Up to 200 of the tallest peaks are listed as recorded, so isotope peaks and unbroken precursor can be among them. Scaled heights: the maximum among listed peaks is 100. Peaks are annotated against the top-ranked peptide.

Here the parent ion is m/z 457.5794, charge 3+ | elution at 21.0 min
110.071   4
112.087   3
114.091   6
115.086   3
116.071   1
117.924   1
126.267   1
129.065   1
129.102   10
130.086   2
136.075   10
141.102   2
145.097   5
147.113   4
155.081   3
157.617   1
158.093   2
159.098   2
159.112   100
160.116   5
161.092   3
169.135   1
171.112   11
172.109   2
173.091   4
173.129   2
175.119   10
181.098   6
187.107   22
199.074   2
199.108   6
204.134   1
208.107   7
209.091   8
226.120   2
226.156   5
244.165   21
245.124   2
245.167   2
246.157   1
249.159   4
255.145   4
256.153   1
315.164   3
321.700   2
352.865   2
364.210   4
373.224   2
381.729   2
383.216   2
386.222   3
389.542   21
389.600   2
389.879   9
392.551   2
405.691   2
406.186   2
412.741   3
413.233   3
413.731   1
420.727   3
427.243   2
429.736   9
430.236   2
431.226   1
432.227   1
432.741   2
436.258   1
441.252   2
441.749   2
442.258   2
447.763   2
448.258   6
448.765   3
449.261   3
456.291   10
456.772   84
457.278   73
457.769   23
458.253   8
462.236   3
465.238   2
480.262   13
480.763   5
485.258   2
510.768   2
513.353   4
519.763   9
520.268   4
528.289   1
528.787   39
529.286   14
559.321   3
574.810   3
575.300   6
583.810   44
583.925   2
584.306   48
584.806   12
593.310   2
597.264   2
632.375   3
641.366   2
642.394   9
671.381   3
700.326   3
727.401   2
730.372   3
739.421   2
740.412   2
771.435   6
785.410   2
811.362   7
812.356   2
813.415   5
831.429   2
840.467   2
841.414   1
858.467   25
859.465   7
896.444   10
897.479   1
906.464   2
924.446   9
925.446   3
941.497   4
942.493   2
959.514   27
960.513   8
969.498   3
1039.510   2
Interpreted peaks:
147.113 → y(1) +K
244.165 → y(2) +P
513.353 → y(4) +RI
642.394 → y(5) +E
321.700 → y(5)++
771.435 → y(6) +E
386.222 → y(6)++
858.467 → y(7) +S
429.736 → y(7)++
959.514 → y(8) +T
480.262 → y(8)++
528.787 → y(9)++ +P
187.107 → b(2) +SV
315.164 → b(3) +Q
129.102 → y(1)-H2O
130.086 → y(1)-NH3
226.156 → y(2)-H2O
840.467 → y(7)-H2O
420.727 → y(7)-H2O++
941.497 → y(8)-H2O
583.810 → y(10)-H2O++
584.306 → y(10)-NH3++
159.112 → a(2)
171.112 → int PT-CO
181.098 → int PT-H2O
199.108 → int PT
226.120 → int QP
700.326 → int PTSEER
112.087 → Imm-R-NH3
160.116 → a(2) 13C
245.167 → y(2) 13C
430.236 → y(7)++ 13C
480.763 → y(8)++ 13C
529.286 → y(9)++ 13C
584.806 → y(10)-NH3++ 13C
859.465 → y(7) 13C
942.493 → y(8)-H2O 13C
960.513 → y(8) 13C
Suggested sequence: SVQPTSEERIPK (0.99)
Mods: none | Elemental formula: C58H99N17O21 | Mass error: -2.7 ppm | Matched intensity: 50% | Backbone bonds with an ion: 9 of 11 | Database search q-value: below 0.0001 | Measured neutral mass: 1369.716 Da

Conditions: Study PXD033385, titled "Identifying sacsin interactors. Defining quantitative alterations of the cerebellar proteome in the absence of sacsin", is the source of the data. Species in the dataset: Homo sapiens and Mus musculus. The sample: strain: C57BL/6; material: cerebellum; genotype: wild type; extract: whole tissue lysate (8 M urea); method: Orbitrap Exploris 480. Digest: trypsin. Fragmentation method: HCD.